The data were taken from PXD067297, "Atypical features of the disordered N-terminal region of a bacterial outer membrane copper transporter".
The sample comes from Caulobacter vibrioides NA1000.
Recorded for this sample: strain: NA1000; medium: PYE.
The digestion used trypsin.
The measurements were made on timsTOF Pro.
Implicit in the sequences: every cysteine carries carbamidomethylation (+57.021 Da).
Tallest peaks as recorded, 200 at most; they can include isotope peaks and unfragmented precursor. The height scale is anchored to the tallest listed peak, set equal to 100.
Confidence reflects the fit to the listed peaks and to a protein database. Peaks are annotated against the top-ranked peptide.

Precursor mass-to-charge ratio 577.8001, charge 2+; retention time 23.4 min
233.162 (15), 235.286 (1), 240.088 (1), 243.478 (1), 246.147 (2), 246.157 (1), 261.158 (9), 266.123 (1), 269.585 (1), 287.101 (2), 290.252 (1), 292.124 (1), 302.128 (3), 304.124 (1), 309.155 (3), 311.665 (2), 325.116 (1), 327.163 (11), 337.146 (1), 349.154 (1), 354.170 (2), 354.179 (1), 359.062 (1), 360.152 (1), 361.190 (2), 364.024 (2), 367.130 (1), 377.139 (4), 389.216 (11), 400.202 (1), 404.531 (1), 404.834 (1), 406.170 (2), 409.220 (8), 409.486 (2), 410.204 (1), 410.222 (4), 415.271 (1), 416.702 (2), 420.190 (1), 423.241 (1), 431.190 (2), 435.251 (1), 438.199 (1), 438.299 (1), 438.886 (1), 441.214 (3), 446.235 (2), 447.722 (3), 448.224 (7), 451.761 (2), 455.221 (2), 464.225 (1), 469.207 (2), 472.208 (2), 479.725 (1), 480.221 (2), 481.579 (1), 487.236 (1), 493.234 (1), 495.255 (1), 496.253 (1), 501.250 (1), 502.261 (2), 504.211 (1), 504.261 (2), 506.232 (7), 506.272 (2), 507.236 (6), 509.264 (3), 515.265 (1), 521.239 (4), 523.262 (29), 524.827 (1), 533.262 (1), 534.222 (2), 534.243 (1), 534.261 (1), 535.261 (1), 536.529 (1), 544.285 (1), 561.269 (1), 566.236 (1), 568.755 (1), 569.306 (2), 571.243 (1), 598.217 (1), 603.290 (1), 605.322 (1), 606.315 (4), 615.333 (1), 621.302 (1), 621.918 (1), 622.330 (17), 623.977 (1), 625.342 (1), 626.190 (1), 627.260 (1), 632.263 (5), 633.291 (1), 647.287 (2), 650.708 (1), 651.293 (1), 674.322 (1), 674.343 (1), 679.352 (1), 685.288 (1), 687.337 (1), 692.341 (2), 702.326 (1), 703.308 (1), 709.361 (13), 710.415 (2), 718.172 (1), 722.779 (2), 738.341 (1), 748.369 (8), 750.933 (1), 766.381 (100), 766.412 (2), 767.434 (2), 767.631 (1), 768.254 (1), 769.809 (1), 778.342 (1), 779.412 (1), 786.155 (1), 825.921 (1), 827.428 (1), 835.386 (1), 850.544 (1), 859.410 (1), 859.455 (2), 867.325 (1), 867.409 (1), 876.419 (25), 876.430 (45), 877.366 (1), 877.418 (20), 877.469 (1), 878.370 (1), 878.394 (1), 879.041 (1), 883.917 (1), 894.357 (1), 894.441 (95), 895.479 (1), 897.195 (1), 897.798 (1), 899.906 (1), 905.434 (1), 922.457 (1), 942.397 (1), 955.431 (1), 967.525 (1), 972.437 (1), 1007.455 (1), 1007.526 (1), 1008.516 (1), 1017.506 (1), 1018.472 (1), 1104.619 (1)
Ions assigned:
y_2 246.157
y_3 409.220
y_4 523.262
y_5 622.330
y_5(2+) 311.665
y_6 709.361
y_7 766.381
y_8 894.441
y_8(2+) 447.722
y_9 1007.526
y_9(2+) 504.261
b_2 261.158
b_3 389.216
b_4 446.235
b_5 533.262
y_4-NH3 506.232
y_6-NH3 692.341
y_7-H2O 748.369
y_8-H2O 876.430
y_9-H2O(2+) 495.255
b_5-H2O 515.265
a_2 233.162
y_3 iso1 410.222
Proposed peptides:
1. FIQGSVNYAR, 0.99
Matched intensity: 61%
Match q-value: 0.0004
From protein: TonB-dependent outer membrane receptor ChvT (chvT, A0A0H3CCA6)
Position in protein: 908-917
Peptide ends: one end was not made by the enzyme
Stretches of unproven order: A9-R10